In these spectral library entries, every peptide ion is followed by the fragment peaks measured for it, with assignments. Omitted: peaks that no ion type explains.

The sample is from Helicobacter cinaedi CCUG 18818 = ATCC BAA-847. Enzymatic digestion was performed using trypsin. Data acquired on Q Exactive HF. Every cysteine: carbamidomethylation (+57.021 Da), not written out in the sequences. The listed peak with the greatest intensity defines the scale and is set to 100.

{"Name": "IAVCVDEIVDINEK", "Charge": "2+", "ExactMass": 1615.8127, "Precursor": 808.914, "mz": [129.102, 130.086, 133.043, 147.113, 157.134, 185.128, 215.139, 232.111, 243.134, 245.076, 258.145, 260.106, 284.196, 331.142, 358.159, 373.171, 375.133, 390.198, 444.227, 457.228, 503.282, 504.176, 618.310, 717.378, 830.459, 959.503, 1074.522, 1173.599, 1333.625, 1432.709], "intensity": [16, 11, 21, 22, 41, 100, 10, 40, 20, 8, 9, 50, 26, 16, 14, 12, 17, 45, 16, 15, 40, 17, 53, 54, 25, 23, 74, 46, 33, 11], "label": ["y1-H2O", "y1-NH3", "immonium C(cam)", "y1", "a2", "b2", "EI-CO internal", "VC-CO internal", "EI internal", "DE internal", "y2-H2O", "VC internal", "b3", "AVC internal", "DEI internal", "y3-NH3", "CVD internal", "y3", "b4", "VDEI internal", "y4", "CVDE internal", "y5", "y6", "y7", "y8", "y9", "y10", "y11", "y12"]}
Confidence: secure

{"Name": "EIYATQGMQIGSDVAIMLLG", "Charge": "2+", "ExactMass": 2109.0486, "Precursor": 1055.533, "mz": [104.053, 136.076, 189.123, 199.181, 215.139, 217.137, 227.175, 242.077, 243.134, 245.132, 260.086, 316.169, 318.146, 336.156, 358.215, 359.157, 373.171, 388.186, 406.197, 459.224, 477.236, 560.270, 578.282, 688.329, 706.341, 745.351, 763.362, 876.394, 894.405, 1004.447, 1022.461, 1117.532, 1135.545, 1394.625, 1564.739], "intensity": [31, 75, 42, 43, 57, 85, 42, 20, 75, 95, 25, 18, 22, 17, 28, 21, 62, 66, 62, 32, 57, 61, 52, 43, 47, 53, 39, 36, 63, 24, 92, 42, 100, 86, 38], "label": ["immonium M", "immonium Y", "y2", "LL-CO internal", "a2", "IM-CO internal", "LL internal", "GSD-H2O internal", "b2", "IM internal", "GSD internal", "AIM internal", "YAT-H2O internal", "YAT internal", "IML internal", "GSDV internal", "IGSD internal", "b3-H2O", "b3", "b4-H2O", "b4", "b5-H2O", "b5", "b6-H2O", "b6", "b7-H2O", "b7", "b8-H2O", "b8", "b9-H2O", "b9", "b10-H2O", "b10", "b13", "b15"]}
Confidence: secure

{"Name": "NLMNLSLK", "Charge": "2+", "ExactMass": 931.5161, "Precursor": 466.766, "mz": [104.053, 129.103, 130.086, 147.113, 173.128, 183.113, 200.139, 201.123, 211.108, 228.134, 242.185, 246.091, 260.197, 297.157, 315.168, 329.221, 347.229, 359.174, 446.204, 460.313, 557.328, 569.277, 574.356, 705.397, 818.477], "intensity": [10, 16, 12, 19, 4, 30, 100, 5, 4, 20, 3, 18, 14, 9, 4, 3, 21, 12, 8, 14, 5, 3, 28, 63, 4], "label": ["immonium M", "y1-H2O", "y1-NH3", "y1", "LS-CO internal", "LS-H2O internal", "a2", "LS internal", "b2-NH3", "b2", "y2-H2O", "MN internal", "y2", "NLS-H2O internal", "NLS internal", "y3-H2O", "y3", "b3", "MNLS internal", "y4", "y5-NH3", "b5-NH3", "y5", "y6", "y7"]}
Confidence: secure

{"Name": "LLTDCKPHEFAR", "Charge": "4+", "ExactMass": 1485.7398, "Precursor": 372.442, "mz": [110.072, 120.081, 133.043, 158.094, 175.119, 187.144, 189.087, 197.128, 199.180, 215.139, 217.082, 226.155, 227.176, 235.120, 246.156, 276.066, 289.131, 330.167, 348.839, 369.686, 377.113, 378.693, 393.224, 420.863, 442.740, 514.247, 522.266, 522.756, 571.759, 580.270, 630.792, 659.327, 756.378, 884.479, 1044.504], "intensity": [9, 6, 12, 2, 13, 9, 5, 3, 20, 4, 4, 3, 6, 9, 7, 8, 11, 14, 6, 3, 4, 16, 18, 7, 9, 3, 21, 25, 2, 14, 16, 13, 100, 6, 3], "label": ["immonium H", "immonium F", "immonium C(cam)", "y1-NH3", "y1", "LT-CO internal", "TD-CO internal", "LT-H2O internal", "a2", "LT internal", "TD internal", "KP internal", "b2", "PH internal", "y2", "DC internal", "CK internal", "y5^2", "y8^3", "y6-H2O^2", "TDC internal", "y6^2", "y3", "y10^3", "y7^2", "y8-NH3^2", "y4", "y8^2", "y9-NH3^2", "y9^2", "y10^2", "y5", "y6", "y7", "y8"]}
Confidence: secure

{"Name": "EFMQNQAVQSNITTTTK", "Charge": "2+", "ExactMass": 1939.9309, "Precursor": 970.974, "mz": [101.071, 104.053, 120.081, 129.102, 130.087, 147.113, 243.109, 248.161, 249.124, 259.107, 260.107, 277.118, 299.173, 314.147, 349.207, 371.168, 374.148, 390.148, 407.173, 442.205, 450.256, 518.205, 536.220, 551.304, 632.246, 633.235, 650.259, 664.390, 760.302, 761.293, 778.438, 831.349, 832.333, 865.463, 975.502, 976.498, 993.523, 1092.589, 1163.627, 1274.664, 1291.683, 1388.691, 1405.734, 1516.745], "intensity": [14, 42, 11, 12, 8, 13, 42, 31, 64, 15, 52, 72, 10, 21, 41, 10, 16, 46, 21, 8, 45, 12, 10, 90, 15, 17, 12, 24, 19, 19, 25, 20, 20, 81, 15, 50, 98, 100, 86, 16, 26, 11, 37, 8], "label": ["immonium Q", "immonium M", "immonium F", "y1-H2O", "y1-NH3", "y1", "QN internal", "y2", "a2", "b2-H2O", "MQ internal", "b2", "QAV internal", "NQA internal", "y3", "QNQ internal", "MQN internal", "b3-H2O", "FMQ internal", "QNQA internal", "y4", "b4-H2O", "b4", "y5", "b5-H2O", "b5-NH3", "b5", "y6", "b6-H2O", "b6-NH3", "y7", "b7-H2O", "b7-NH3", "y8", "y9-H2O", "y9-NH3", "y9", "y10", "y11", "y12-NH3", "y12", "y13-NH3", "y13", "y14-NH3"]}
Confidence: secure